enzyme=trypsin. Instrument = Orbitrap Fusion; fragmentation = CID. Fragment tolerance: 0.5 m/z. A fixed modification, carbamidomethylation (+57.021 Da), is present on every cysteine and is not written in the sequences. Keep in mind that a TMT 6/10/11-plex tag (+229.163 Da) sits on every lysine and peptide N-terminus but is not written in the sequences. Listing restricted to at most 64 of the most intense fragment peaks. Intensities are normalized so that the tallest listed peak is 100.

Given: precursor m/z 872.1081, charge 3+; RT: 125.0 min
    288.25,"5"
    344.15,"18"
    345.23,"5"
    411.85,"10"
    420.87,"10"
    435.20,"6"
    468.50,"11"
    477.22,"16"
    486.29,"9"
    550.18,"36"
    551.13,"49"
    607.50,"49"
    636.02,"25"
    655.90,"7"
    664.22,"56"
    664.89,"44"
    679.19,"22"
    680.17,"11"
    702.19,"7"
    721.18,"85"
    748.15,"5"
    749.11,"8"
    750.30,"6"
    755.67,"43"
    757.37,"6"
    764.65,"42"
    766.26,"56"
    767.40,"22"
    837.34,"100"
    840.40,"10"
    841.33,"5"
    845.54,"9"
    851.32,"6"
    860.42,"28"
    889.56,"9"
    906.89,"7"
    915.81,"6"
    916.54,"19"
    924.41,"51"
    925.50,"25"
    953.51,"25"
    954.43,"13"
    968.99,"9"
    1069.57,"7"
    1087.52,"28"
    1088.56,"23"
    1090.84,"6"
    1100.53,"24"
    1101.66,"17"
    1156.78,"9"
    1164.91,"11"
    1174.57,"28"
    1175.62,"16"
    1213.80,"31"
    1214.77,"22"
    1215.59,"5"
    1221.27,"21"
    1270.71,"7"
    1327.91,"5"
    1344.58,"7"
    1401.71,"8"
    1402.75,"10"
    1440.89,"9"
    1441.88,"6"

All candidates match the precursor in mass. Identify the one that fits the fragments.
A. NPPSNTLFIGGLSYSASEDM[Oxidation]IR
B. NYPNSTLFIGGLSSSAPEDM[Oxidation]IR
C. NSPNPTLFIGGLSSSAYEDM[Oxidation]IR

Select A (NPPSNTLFIGGLSYSASEDM[Oxidation]IR). Matched fragment ions of the b and y series: 20 for A, 7 for B and 17 for C.

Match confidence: very high, 99%
Fragment ions:
y2 288.25
y3 435.20
y4 550.18
y5 679.19
y6 766.26
y7 837.34
y8 924.41
y10 1174.57
y12 1344.58
y13 1401.71
b1 344.15
b6 840.40
b6^2+ 420.87
b7 953.51
b8 1100.53
b9 1213.80
b10 1270.71
b11 1327.91
b11^2+ 664.22
b12 1440.89
b12^2+ 721.18
b13^2+ 764.65
b15^2+ 889.56
b17^2+ 968.99
b19^2+ 1090.84
y9-H2O 1069.57
b13-H2O^2+ 755.67
b9^2+ or b4-H2O 607.50
y9 or y20^2+ 1087.52
y5 M+1 680.17
y6 M+1 767.40
b6 M+1 841.33
y8 M+1 925.50
b7 M+1 954.43
b8 M+1 1101.66
y10 M+1 1175.62
b9 M+1 1214.77
b12 M+1 1441.88